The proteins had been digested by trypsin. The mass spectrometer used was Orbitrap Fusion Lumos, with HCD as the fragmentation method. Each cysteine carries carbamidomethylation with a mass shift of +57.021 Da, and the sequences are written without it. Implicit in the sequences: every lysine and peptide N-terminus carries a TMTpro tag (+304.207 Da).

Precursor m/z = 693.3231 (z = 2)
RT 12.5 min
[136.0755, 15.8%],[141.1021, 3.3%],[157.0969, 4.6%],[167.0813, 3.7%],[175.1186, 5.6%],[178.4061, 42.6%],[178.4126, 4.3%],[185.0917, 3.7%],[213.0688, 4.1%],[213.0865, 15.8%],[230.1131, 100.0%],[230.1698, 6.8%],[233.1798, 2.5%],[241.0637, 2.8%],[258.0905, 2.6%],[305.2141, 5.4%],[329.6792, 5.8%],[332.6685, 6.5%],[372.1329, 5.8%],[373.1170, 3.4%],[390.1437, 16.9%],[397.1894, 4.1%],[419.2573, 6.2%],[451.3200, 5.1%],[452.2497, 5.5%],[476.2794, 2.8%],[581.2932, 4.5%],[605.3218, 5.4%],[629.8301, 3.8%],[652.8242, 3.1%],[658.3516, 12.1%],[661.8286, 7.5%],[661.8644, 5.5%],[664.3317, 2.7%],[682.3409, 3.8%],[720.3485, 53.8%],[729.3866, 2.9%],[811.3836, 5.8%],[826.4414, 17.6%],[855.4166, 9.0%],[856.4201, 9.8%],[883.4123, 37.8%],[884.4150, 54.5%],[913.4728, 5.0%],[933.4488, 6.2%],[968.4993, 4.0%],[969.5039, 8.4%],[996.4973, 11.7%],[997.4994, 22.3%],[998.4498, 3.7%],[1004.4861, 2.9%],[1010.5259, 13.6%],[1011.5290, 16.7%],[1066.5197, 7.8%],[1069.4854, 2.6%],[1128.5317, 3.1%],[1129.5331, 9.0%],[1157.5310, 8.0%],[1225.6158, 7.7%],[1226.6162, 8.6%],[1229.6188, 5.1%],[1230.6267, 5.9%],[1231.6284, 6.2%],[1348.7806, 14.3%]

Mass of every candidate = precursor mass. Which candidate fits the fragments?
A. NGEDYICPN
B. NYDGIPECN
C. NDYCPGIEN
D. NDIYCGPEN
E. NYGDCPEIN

It's A: NGEDYICPN.

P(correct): 0.99
Annotation: 136.0755 Imm-Y | 213.0865 y2-NH3 | 230.1131 y2 | 305.2141 whole tag | 372.1329 y3-H2O | 373.1170 y3-NH3 | 390.1437 y3 | 419.2573 b1 | 476.2794 b2 | 605.3218 b3 | 720.3485 b4 | 855.4166 a5 | 856.4201 a5 13C | 883.4123 b5 | 968.4993 a6 | 996.4973 b6